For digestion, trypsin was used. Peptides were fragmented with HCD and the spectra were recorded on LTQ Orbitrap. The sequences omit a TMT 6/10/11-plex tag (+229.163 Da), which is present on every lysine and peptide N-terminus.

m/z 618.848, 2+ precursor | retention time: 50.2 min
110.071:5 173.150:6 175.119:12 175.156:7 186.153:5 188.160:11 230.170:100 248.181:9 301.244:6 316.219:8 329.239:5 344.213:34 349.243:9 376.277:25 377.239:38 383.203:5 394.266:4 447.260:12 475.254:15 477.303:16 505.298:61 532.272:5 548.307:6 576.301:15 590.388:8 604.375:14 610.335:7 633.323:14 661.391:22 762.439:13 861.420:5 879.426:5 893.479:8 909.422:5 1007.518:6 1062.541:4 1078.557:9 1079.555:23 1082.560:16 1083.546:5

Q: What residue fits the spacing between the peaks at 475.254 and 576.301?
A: Here the gap is 101.047, a match for threonine (T) with its residue mass of 101.048.

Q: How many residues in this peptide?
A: The peptide is 7 residues long.

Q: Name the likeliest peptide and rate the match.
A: {"NMTGPMK": "99%"}

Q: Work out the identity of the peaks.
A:
cleaved tag 230.170
a1 316.219
b1 344.213
y1 376.277
a2 447.260
b2 475.254
a3 548.307
b3 576.301
y3 604.375
parent-NH3²⁺ 610.335
b4 633.323
y4 661.391
y5 762.439
b6 861.420
y6 893.479